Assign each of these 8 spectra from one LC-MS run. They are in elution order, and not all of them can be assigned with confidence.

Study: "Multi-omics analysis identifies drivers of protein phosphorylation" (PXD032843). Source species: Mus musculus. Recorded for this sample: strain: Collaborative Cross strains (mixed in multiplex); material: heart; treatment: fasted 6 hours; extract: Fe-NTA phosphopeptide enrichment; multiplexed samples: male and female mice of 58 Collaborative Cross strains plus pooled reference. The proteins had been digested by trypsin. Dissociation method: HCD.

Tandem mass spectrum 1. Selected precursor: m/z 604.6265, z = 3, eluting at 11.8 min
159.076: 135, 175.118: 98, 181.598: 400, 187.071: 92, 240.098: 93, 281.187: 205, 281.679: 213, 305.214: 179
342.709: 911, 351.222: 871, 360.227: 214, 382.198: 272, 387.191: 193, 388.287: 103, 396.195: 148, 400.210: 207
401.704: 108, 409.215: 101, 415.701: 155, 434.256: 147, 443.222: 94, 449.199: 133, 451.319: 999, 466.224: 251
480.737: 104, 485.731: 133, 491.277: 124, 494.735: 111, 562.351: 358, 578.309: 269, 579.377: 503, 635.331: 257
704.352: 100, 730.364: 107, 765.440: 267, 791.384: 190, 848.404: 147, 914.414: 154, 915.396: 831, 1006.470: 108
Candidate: (tmtpro)-EGSGS(ph)SGTGEQK(tmtpro)
Chance of being right: 0.65
Not ruled out: (tmtpro)-EGSGSS(ph)GTGEQK(tmtpro) [0.30]
Peak annotations (first sequence): 281.679 [y2-NH3++], 305.214 [tag ion], 434.256 [b1], 451.319 [y1], 491.277 [b2], 562.351 [y2-NH3], 578.309 [b3], 579.377 [y2], 635.331 [b4], 704.352 [b5-H3PO4], 765.440 [y4], 791.384 [b6-H3PO4], 848.404 [b7-H3PO4], 1006.470 [b9-H3PO4]

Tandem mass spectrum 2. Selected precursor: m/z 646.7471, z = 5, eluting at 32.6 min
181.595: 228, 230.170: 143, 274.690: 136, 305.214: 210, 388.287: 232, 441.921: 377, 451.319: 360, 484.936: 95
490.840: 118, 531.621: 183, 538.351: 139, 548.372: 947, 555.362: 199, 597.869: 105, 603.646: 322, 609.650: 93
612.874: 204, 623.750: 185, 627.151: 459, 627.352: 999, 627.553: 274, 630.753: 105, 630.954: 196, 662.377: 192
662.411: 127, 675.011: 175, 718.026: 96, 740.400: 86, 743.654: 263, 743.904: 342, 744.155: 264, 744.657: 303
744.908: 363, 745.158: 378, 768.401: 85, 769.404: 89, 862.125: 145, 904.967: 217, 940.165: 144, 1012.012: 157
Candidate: (tmtpro)-REGK(tmtpro)EDEAS(ph)TDVDEK(tmtpro)PK(tmtpro)
Chance of being right: 0.70
Not ruled out: (tmtpro)-REGK(tmtpro)EDEAST(ph)DVDEK(tmtpro)PK(tmtpro) [0.30]
Peak annotations (first sequence): 274.690 [y2++], 305.214 [tag ion], 441.921 [b6+++], 451.319 [y1], 484.936 [b7+++], 490.840 [y3++], 548.372 [y2], 555.362 [y4++], 612.874 [y5++], 627.151 [precursor-H3PO4^5], 627.352 [precursor-H3PO4^5 iso1], 627.553 [precursor-H3PO4^5 iso2], 662.377 [b6++], 662.411 [y6++], 904.967 [b11-H3PO4++], 1012.012 [b13-H3PO4++]

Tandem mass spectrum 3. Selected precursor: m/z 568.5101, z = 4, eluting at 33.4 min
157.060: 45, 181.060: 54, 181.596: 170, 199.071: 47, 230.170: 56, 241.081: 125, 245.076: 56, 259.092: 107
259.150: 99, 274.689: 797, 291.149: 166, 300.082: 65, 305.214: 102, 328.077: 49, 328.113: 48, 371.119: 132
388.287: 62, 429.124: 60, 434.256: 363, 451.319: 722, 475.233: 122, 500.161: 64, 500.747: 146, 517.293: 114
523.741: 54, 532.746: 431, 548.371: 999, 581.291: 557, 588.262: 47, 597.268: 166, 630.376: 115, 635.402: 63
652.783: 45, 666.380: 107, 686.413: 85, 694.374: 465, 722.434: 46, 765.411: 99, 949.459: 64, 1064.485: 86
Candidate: (tmtpro)-EM(ox)LAS(ph)DDEEESSPK(tmtpro)
Chance of being right: 0.99
Molecular formula: C78[13C]14H150N17[15N]4O40PS
Peak annotations: 241.081 [int(EE-H2O)], 245.076 [int(DE)], 259.092 [int(EE)], 274.689 [y2++], 305.214 [tag ion], 434.256 [b1], 451.319 [y1], 517.293 [b2-CH4SO], 548.371 [y2], 581.291 [b2], 630.376 [b3-CH4SO], 635.402 [y3], 666.380 [a3], 694.374 [b3], 722.434 [y4], 765.411 [b4], 949.459 [b6-H3PO4], 1064.485 [b7-H3PO4]

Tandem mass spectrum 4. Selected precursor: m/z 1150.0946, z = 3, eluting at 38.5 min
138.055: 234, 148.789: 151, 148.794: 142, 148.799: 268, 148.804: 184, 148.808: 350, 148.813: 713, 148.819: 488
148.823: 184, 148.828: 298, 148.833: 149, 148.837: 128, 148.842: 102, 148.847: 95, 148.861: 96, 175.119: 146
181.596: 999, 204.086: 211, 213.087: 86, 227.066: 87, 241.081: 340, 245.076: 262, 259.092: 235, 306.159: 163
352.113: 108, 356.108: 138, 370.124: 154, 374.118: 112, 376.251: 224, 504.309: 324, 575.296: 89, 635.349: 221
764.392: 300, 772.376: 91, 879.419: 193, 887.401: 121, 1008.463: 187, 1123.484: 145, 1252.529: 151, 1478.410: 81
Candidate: (tmtpro)-AQMEDEDEEEEEEEDEEDNM(ox)S(ph)TVMR
Chance of being right: 0.65
Not ruled out: (tmtpro)-AQMEDEDEEEEEEEDEEDNM(ox)ST(ph)VMR [0.20]
Peak annotations (first sequence): 175.119 [y1], 306.159 [y2], 356.108 [int(EDE-H2O)], 374.118 [int(EDE)], 376.251 [b1], 504.309 [b2], 575.296 [y5-H3PO4], 635.349 [b3], 764.392 [b4], 879.419 [b5], 1008.463 [b6], 1123.484 [b7], 1252.529 [b8]

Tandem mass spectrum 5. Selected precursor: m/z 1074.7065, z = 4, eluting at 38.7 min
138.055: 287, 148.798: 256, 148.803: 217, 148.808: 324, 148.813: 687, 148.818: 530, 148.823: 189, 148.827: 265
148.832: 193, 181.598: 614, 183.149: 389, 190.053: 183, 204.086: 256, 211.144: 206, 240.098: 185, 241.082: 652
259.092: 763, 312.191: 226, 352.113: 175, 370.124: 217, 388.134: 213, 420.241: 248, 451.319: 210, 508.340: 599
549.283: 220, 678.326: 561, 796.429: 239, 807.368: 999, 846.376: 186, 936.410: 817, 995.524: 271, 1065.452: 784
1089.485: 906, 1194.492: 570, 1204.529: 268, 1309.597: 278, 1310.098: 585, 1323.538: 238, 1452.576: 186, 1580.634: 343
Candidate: (tmtpro)-DEEEEEEEEQPITEPNS(ph)EEEREDDAQC(cam)QGK(tmtpro)
Chance of being right: 0.95
Molecular formula: C157[13C]14H266N41[15N]4O79PS
Peak annotations: 183.149 [int(PI-CO)], 211.144 [int(PI)], 241.082 [int(EE-H2O)], 259.092 [int(EE)], 312.191 [int(PIT)], 370.124 [int(EEE-H2O)], 388.134 [int(EEE)], 420.241 [b1], 451.319 [y1], 508.340 [y2], 549.283 [b2], 678.326 [b3], 796.429 [y4], 807.368 [b4], 936.410 [b5], 995.524 [y6], 1065.452 [b6], 1089.485 [y16-H3PO4++], 1194.492 [b7], 1204.529 [y18-H3PO4++], 1309.597 [y20-H3PO4++], 1310.098 [y20-H3PO4++ iso1], 1323.538 [b8], 1452.576 [b9], 1580.634 [b10]

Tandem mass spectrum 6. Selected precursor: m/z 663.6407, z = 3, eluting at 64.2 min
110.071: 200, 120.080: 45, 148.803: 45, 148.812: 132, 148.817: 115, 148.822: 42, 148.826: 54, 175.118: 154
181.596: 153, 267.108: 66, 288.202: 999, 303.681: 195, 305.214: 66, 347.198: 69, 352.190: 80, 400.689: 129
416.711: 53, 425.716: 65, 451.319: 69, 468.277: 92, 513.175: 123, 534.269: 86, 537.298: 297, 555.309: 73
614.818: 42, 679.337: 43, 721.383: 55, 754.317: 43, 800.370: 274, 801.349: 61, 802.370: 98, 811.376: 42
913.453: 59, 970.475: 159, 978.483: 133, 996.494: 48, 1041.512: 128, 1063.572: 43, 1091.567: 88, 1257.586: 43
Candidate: (tmtpro)-YS(ph)PSEAGLHEMDIR
Chance of being right: 0.80
Not ruled out: (tmtpro)-YSPS(ph)EAGLHEMDIR [0.15]
Peak annotations (first sequence): 110.071 [H immonium], 175.118 [y1], 267.108 [int(HE)], 288.202 [y2], 305.214 [tag ion], 400.689 [y6++], 468.277 [b1], 513.175 [int(HEMD)], 534.269 [y4], 537.298 [b2-H3PO4], 614.818 [b9-H3PO4++], 679.337 [b10-H3PO4++], 721.383 [b4-H3PO4], 800.370 [y6], 801.349 [b4-H2O], 802.370 [b12-H3PO4++], 913.453 [y7], 970.475 [y8], 978.483 [b7-H3PO4], 1041.512 [y9], 1091.567 [b8-H3PO4], 1257.586 [y11]

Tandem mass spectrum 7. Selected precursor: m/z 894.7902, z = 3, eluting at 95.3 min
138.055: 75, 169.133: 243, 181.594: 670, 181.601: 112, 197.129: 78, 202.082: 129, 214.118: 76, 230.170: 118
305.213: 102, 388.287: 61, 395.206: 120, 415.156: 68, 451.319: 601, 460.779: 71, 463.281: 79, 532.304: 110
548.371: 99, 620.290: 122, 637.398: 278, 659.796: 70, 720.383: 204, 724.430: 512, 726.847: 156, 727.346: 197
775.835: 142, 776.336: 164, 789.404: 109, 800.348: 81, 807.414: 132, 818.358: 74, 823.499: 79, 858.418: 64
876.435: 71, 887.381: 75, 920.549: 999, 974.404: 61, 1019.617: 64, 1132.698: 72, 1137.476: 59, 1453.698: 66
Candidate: (tmtpro)-SAS(ph)STSSGSNSNVLVPVSWK(tmtpro)
Chance of being right: 0.85
Not ruled out: (tmtpro)-SASS(ph)TSSGSNSNVLVPVSWK(tmtpro) [0.10]
Molecular formula: C100[13C]14H187N26[15N]4O41P
Peak annotations (first sequence): 169.133 [int(VP-CO)], 197.129 [int(VP)], 202.082 [int(SN)], 214.118 [int(NV)], 305.213 [tag ion], 451.319 [y1], 460.779 [y5++], 463.281 [b2], 532.304 [b3-H3PO4], 637.398 [y2], 720.383 [b5-H3PO4], 724.430 [y3], 800.348 [b5-H2O], 807.414 [b6-H3PO4], 818.358 [b5], 823.499 [y4], 887.381 [b6-H2O], 920.549 [y5], 974.404 [b7-H2O], 1019.617 [y6], 1132.698 [y7]

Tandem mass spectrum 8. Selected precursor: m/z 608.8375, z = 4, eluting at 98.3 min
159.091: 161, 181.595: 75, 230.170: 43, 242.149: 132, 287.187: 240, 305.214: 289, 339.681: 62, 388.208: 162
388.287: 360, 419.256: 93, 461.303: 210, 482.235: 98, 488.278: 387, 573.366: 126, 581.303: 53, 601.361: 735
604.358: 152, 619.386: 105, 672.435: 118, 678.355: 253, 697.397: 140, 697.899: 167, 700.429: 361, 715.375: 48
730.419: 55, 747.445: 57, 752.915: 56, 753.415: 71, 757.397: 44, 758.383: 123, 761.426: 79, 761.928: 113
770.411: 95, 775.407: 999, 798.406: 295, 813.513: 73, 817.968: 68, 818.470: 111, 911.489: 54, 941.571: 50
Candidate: (tmtpro)-NS(ph)LVLQWK(tmtpro)PPVYSGR
Chance of being right: 0.99
Molecular formula: C97[13C]14H177N24[15N]4O30P
Peak annotations: 159.091 [W immonium], 242.149 [int(LQ)], 305.214 [tag ion], 339.681 [y6++], 388.208 [y7++], 419.256 [b1], 482.235 [y4], 488.278 [b2-H3PO4], 581.303 [y5], 601.361 [b3-H3PO4], 604.358 [y8++], 619.386 [int(WK(tmtpro))], 678.355 [y6], 697.397 [y9++], 697.899 [y9++ iso1], 700.429 [b4-H3PO4], 747.445 [int(QWK(tmtpro))], 752.915 [y10-NH3++], 753.415 [y10-NH3++ iso1], 757.397 [y7-H2O], 758.383 [y7-NH3], 761.426 [y10++], 761.928 [y10++ iso1], 770.411 [a4], 775.407 [y7], 798.406 [b4], 813.513 [b5-H3PO4], 817.968 [y11++], 818.470 [y11++ iso1], 911.489 [b5], 941.571 [b6-H3PO4]